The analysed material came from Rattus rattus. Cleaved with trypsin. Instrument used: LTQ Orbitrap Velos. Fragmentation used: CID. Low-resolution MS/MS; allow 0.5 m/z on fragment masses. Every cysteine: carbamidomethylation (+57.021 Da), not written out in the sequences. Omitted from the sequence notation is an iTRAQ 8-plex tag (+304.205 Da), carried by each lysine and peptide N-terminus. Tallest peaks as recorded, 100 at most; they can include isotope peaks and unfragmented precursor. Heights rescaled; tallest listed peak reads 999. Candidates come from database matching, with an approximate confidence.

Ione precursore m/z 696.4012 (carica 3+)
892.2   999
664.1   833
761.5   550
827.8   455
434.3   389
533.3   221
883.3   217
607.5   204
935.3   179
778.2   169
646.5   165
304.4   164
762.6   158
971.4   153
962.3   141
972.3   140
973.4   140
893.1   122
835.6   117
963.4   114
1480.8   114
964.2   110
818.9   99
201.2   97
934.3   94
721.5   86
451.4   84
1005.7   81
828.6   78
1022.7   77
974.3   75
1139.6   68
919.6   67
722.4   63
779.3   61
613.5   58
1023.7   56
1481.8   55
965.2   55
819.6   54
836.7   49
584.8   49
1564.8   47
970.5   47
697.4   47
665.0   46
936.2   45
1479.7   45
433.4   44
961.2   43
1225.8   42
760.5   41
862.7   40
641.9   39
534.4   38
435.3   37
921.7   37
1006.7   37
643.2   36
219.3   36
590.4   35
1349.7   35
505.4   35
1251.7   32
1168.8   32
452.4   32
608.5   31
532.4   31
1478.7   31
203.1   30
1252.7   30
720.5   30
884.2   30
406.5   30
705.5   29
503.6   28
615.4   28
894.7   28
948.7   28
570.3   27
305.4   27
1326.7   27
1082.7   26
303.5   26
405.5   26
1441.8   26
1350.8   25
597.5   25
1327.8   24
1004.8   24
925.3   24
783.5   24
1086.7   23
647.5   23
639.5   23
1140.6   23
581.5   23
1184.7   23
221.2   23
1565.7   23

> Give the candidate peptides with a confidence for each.
EVIDTGYGILDRK (prob. 0.99)

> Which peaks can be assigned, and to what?
304.4: y2^2+, 433.4: y1-H2O, 434.3: b1, 435.3: b1 iso1, 451.4: y1, 452.4: y1 iso1, 505.4: a2, 533.3: b2, 534.4: b2 iso1, 590.4: y2-NH3, 607.5: y2, 608.5: y2 iso1, 613.5: y8^2+, 646.5: b3, 647.5: b3 iso1, 664.1: y9^2+, 721.5: y10^2+, 761.5: b4, 762.6: b4 iso1, 778.2: y11^2+, 818.9: b12^2+ or y12-H2O^2+, 827.8: y12^2+, 835.6: y4, 836.7: y4 iso1, 919.6: b6, 948.7: y5, 1005.7: y6, 1006.7: y6 iso1, 1082.7: b7, 1139.6: b8, 1140.6: b8 iso1, 1168.8: y7, 1225.8: y8, 1326.7: y9, 1327.8: y9 iso1, 1441.8: y10, 1480.8: b11, 1481.8: b11 iso1

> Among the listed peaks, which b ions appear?
b1, b2, b3, b4, b6, b7, b8 and b11.

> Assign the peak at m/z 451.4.
Peak m/z 451.4 -> y1: the last residue (K), charge 1+.

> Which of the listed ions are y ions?
y1, y2, y4, y5, y6, y7, y8, y9, y10, y11 and y12.

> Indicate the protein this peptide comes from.
Protein canopy homolog 3 (Cnpy3, G3V828, Rattus norvegicus), residues 155 to 167; it is shared, with other genes numbering 1.